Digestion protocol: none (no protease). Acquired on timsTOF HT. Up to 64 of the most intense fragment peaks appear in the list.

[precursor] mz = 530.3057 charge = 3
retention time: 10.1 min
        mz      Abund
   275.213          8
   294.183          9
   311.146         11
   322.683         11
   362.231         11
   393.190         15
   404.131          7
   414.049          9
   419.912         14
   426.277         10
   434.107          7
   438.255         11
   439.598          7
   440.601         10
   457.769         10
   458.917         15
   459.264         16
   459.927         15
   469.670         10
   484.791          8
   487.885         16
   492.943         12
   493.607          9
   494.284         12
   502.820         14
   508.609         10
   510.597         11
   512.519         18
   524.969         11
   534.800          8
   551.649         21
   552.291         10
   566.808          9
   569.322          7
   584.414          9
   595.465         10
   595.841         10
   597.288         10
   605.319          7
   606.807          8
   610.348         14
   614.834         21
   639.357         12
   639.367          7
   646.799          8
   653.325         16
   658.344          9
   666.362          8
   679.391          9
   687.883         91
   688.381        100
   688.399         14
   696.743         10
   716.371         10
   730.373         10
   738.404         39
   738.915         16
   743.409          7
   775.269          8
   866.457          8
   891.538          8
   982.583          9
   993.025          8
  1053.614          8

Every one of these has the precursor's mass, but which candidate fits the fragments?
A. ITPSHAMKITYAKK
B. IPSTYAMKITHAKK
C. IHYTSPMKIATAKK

A

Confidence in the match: 0.99
Peak identities:
| m/z | ion |
|---|---|
| 275.213 | y2 |
| 610.348 | y5 |
| 426.277 | y7 2+ |
| 982.583 | y8 |
| 1053.614 | y9 |
| 595.841 | y10 2+ |
| 639.357 | y11 2+ |
| 687.883 | y12 2+ |
| 738.404 | y13 2+ |
| 866.457 | b8 |
| 294.183 | b3-H2O |
| 393.190 | internal PSHA |
| 688.381 | y12 2+ isotope |